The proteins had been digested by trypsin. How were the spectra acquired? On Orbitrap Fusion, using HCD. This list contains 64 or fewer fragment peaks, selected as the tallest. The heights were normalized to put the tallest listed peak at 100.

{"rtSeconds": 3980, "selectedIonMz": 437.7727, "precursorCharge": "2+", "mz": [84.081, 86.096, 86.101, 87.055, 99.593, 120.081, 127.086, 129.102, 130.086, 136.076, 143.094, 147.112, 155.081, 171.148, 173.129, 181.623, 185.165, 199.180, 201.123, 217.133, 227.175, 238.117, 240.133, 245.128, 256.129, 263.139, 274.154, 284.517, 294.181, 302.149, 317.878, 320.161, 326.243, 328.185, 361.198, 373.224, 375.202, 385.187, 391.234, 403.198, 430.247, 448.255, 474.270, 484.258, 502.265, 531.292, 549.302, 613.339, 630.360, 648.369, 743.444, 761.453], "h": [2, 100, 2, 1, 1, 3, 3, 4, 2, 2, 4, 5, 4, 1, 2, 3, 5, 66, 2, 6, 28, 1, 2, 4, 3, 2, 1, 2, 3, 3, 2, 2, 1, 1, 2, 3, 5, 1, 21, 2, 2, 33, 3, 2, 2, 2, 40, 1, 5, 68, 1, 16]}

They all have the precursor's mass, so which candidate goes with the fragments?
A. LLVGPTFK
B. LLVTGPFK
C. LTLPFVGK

Which one? B, LLVTGPFK. b and y ion matches: 7 for A, 9 for B and 2 for C.

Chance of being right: 0.99
Labelled peaks: y1 147.112, y2 294.181, y3 391.234, y4 448.255, y5 549.302, y6 648.369, y7 761.453, b2 227.175, b3 326.243, y1-H2O 129.102, y1-NH3 130.086, y3-H2O 373.224, y4-H2O 430.247, y5-H2O 531.292, y6-H2O 630.360, y7-H2O 743.444, a2 199.180, internal GP-CO 127.086, internal GP 155.081, internal VT-CO 173.129, internal VT 201.123, internal PF-CO 217.133, internal TGP-H2O 238.117, internal PF 245.128, internal TGP 256.129, internal GPF 302.149, internal TGPF 403.198, imm K-NH3 84.081, imm L/I 86.096, imm F 120.081